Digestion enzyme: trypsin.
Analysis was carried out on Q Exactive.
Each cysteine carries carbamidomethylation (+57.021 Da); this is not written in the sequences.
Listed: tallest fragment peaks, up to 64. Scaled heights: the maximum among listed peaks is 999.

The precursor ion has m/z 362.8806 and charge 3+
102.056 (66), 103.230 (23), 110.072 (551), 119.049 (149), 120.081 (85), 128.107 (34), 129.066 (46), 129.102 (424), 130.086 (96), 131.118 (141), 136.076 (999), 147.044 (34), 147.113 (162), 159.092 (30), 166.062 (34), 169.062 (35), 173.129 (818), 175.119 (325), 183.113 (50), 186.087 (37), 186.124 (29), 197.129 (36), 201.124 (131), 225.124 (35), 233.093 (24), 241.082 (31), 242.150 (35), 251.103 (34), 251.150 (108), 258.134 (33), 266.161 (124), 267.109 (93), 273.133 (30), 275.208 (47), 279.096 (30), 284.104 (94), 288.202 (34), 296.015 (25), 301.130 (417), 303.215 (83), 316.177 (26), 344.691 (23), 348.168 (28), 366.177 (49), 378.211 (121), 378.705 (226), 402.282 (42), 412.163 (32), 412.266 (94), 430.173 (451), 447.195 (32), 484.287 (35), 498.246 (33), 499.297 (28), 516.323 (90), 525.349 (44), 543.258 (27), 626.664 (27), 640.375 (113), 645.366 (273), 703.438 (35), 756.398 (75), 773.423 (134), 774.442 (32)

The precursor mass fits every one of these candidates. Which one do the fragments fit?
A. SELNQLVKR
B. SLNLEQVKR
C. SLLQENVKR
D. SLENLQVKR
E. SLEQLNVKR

Candidate C.

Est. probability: 0.99
Ions assigned: imm E (102.056); a2 (173.129); y1 (175.119); b2-H2O (183.113); b2 (201.124); y2 (303.215); y6-H2O++ (378.211); y6-NH3++ (378.705); y3 (402.282); y4-NH3 (499.297); y4 (516.323); y5 (645.366); y6-NH3 (756.398); y6 (773.423)